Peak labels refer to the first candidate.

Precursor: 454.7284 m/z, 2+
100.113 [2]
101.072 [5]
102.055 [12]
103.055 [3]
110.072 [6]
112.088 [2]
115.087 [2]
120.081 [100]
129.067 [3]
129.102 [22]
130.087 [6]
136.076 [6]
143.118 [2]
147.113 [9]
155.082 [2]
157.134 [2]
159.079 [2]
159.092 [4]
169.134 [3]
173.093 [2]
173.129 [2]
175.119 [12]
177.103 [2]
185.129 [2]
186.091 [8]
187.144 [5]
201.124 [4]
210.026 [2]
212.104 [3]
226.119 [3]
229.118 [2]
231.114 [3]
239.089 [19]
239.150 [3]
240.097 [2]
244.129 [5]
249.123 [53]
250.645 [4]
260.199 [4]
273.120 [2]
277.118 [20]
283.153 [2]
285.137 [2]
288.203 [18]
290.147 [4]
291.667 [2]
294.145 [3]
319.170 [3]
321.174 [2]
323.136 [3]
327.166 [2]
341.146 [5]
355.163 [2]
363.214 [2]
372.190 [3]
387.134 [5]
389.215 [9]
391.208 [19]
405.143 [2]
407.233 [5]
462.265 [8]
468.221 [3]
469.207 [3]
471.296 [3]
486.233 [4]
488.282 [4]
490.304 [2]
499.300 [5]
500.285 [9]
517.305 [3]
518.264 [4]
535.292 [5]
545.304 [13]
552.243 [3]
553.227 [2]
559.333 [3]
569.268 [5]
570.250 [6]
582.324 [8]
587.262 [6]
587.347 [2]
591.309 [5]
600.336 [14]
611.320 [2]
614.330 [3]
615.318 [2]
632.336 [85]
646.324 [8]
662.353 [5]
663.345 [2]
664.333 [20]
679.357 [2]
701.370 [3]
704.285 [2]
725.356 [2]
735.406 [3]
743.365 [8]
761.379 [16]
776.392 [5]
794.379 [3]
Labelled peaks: 102.055 is immonium E, 112.088 is immonium R-NH3, 120.081 is immonium F, 226.119 is internal-SGV-H2O, 244.129 is internal-SGV, 249.123 is a2, 273.120 is y2-NH3, 277.118 is b2, 290.147 is y2, 372.190 is y3-NH3, 389.215 is y3, 488.282 is y4, 545.304 is y5, 614.330 is y6-H2O, 632.336 is y6, 743.365 is y7-H2O, 761.379 is y7
Putative peptide: FESGVVRD
Certainty: 99%
Chemical formula: C39H61N11O14
Calculated monoisotopic mass: 907.4399 Da
Mass error: +2.5 ppm
Bonds covered: 6 of 7
Protein: Inosine-5'-monophosphate dehydrogenase (guaB, A0AAW9CXE9)
Precursor neutral mass: 907.442 Da
Specificity: one end was not made by the enzyme
Order taken from the database: R7-D8

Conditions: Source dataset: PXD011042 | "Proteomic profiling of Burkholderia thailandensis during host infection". Species in the dataset: Homo sapiens and Burkholderia thailandensis. Click reaction with biotin-alkyne and streptavidin enrichment; short SDS-PAGE lane cut into 10 bands, in-gel trypsin digestion; nanoLC C18 coupled to Q Exactive, data-dependent top-15, label-free spectral counting. For digestion, trypsin was used. Spectra from Q Exactive.